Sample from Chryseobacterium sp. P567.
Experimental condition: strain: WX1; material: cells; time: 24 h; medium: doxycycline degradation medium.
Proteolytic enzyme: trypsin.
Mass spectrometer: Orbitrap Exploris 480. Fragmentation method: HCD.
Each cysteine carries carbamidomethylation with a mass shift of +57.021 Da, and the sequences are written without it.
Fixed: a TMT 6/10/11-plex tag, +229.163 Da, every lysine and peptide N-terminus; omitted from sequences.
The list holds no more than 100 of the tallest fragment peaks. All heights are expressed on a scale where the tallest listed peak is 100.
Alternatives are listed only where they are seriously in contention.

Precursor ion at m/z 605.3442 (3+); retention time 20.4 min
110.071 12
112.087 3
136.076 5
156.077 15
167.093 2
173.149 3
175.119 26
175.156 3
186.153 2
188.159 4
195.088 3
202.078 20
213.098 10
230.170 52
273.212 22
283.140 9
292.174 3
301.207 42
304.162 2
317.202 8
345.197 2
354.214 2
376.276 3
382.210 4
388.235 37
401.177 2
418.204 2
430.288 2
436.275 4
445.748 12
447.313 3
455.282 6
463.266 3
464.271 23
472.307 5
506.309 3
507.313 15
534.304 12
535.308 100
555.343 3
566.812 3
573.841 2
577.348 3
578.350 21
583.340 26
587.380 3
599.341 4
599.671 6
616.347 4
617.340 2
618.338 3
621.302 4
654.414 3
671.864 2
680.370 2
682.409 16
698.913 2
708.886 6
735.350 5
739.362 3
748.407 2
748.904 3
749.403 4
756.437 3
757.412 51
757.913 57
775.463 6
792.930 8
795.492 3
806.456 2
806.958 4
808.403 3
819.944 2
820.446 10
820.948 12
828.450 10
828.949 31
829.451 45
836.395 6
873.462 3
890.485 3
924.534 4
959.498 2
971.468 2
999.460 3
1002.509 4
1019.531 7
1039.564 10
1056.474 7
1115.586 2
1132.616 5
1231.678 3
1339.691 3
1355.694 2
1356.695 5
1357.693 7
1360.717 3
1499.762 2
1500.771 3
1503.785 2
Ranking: {"APGQVIEDKNER": "almost certain, 99%"}
Modified residues: only the fixed ones
Elemental formula: C72[13C]8H134N20[15N]2O25
Monoisotopic mass: 1813.0100 Da
Precursor neutral mass: 1813.011 Da
Peak identities:
- immonium R-NH3, 112.087
- y1, 175.119
- intact tag, 230.170
- a1, 273.212
- int(PGQ), 283.140
- b1, 301.207
- y2, 304.162
- int(PGQV), 382.210
- y4^2, 388.235
- y3-NH3, 401.177
- y3, 418.204
- y5^2, 445.748
- b3, 455.282
- a4, 555.343
- y7^2, 566.812
- b4, 583.340
- precursor-H2O^3, 599.341
- precursor-NH3^3, 599.671
- y8^2, 616.347
- a5, 654.414
- y9-NH3^2, 671.864
- y9^2, 680.370
- b5, 682.409
- b9^2, 698.913
- y10^2, 708.886
- y11-H2O^2, 748.407
- y11-NH3^2, 748.904
- y11-NH3^2 M+1, 749.403
- y11^2, 757.412
- y11^2 M+1, 757.913
- y4, 775.463
- b6, 795.492
- y5-NH3, 873.462
- y5, 890.485
- b7, 924.534
- y6-NH3, 1002.509
- y6, 1019.531
- b8, 1039.564
- y7-NH3, 1115.586
- y7, 1132.616
- y8, 1231.678